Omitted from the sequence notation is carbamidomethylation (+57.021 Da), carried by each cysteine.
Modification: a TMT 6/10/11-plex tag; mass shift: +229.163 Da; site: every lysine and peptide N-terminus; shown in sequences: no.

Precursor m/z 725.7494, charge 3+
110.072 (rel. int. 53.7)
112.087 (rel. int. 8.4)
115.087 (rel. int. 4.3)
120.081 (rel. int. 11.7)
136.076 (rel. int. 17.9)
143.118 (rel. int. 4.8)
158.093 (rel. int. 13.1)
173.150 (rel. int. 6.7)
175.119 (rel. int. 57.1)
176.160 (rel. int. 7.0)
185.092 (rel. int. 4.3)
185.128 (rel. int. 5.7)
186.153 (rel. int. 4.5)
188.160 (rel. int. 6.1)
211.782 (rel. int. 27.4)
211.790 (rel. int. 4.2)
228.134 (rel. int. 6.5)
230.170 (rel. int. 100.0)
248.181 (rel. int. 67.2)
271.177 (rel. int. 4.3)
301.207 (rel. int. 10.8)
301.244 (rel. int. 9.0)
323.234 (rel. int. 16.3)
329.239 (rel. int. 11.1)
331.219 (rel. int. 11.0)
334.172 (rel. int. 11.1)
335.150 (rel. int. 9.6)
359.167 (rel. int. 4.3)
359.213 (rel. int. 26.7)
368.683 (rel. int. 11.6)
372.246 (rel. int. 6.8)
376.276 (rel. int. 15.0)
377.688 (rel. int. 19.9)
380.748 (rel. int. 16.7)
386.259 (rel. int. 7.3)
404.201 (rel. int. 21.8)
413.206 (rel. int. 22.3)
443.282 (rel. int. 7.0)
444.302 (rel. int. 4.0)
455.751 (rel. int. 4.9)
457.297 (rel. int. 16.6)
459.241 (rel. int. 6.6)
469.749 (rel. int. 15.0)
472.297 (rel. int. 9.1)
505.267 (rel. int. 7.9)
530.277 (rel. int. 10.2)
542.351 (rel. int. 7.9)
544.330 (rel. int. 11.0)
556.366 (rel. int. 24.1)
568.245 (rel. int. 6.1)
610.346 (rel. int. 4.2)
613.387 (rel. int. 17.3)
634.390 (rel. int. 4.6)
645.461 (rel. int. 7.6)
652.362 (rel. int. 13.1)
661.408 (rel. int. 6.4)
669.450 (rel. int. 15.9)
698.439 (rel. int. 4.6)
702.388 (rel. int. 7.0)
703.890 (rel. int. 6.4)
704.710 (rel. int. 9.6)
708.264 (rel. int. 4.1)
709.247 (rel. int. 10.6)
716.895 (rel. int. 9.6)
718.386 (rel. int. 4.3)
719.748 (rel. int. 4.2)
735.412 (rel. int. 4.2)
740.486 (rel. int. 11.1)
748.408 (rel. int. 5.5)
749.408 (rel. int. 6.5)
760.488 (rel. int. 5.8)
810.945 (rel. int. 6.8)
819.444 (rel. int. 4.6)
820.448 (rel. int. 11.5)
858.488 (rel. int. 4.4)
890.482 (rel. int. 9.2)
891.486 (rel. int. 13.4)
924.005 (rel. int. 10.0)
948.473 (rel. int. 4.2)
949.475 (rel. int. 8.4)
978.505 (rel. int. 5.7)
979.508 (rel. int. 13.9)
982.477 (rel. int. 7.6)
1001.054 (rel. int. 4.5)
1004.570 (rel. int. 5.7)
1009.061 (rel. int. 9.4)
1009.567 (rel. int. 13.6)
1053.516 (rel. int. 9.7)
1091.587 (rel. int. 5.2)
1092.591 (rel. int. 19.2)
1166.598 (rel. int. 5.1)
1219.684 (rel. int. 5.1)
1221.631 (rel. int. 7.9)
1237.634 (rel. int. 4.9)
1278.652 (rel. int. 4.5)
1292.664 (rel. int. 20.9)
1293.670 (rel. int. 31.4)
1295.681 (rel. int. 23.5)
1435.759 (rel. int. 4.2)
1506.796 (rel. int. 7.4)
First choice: VGAVLASESSGLDDLKR
Assignment confidence: 99%
Modified residues: only the fixed ones; Chemical formula: C88[13C]8H165N23[15N]2O31; Calculated mass: 2174.2312 Da; Bond coverage: 10 of 16; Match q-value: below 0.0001; Source protein: Probable anion transporting ATPase (Synpcc7942_2085, Q31LF4); Residues: 243-259; Organism: Synechococcus elongatus; Order not shown by the fragments: S7-E8, S9-D13, L15-K16
Peak assignments: 112.087: R-NH3 immonium, 158.093: y1-NH3, 175.119: y1, 228.134: int(GAV), 230.170: whole tag, 301.244: a1, 323.234: y3++, 329.239: b1, 380.748: y4++, 386.259: b2, 457.297: b3, 556.366: b4, 610.346: y9++, 645.461: y3, 669.450: b5, 718.386: y11++, 719.748: precursor-H2O+++, 740.486: b6, 760.488: y4, 858.488: y5-NH3, 924.005: y16++, 1219.684: y9, 1435.759: y11, 1506.796: y12

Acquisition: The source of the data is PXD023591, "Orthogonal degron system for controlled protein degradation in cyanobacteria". The sample was obtained from Synechococcus elongatus PCC 7942 = FACHB-805. Experimental condition: strain: PCC 7942; method: TMT labelling, nanoLC-MS/MS Q Exactive HF-X, HCD DDA; mixed conditions: uninduced, 2 h induced, 4 h induced degron system (3 replicates each). Proteolytic enzyme: trypsin.